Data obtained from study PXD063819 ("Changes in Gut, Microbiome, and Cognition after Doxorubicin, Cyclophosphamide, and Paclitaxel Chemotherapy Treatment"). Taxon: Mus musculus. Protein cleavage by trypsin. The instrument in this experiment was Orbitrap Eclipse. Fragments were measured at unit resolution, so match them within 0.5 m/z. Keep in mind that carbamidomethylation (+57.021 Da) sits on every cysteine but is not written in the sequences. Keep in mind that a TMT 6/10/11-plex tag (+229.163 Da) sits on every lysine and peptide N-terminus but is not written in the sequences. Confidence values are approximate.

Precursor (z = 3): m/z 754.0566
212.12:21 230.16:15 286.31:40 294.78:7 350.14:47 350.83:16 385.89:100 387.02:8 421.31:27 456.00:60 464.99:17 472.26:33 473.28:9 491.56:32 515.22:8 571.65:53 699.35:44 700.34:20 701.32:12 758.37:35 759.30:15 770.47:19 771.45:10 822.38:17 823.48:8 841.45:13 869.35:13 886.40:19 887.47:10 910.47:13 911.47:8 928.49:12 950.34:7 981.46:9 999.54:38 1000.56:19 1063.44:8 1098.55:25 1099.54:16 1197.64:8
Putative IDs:
* NGAVQAASAVVLQGGEEM(+15.99)QR (prob. 0.99)
Modifications: oxidation on M18; Chemical formula: C90[13C]4H159N28[15N]O33S; Calculated mass: 2259.1480 Da; Intensity explained: 59%; Bond coverage: 11 of 19; Protein match: Xaa-Pro dipeptidase (Pepd, Q11136); Location: 37-56; Neutral mass: 2259.148 Da
Identified fragments:
286.31 → b4²⁺
385.89 → b6²⁺
421.31 → b7²⁺
464.99 → b8²⁺
472.26 → b3
473.28 → b3 13C
699.35 → b5
700.34 → b5 13C
770.47 → b6
771.45 → b6 13C
822.38 → y7
841.45 → b7
886.40 → y17-NH3²⁺ or y17-H2O²⁺
910.47 → b8-H2O
928.49 → b8
950.34 → y8
981.46 → b9-H2O
999.54 → b9
1000.56 → b9 13C
1063.44 → y9
1098.55 → b10
1099.54 → b10 13C
1197.64 → b11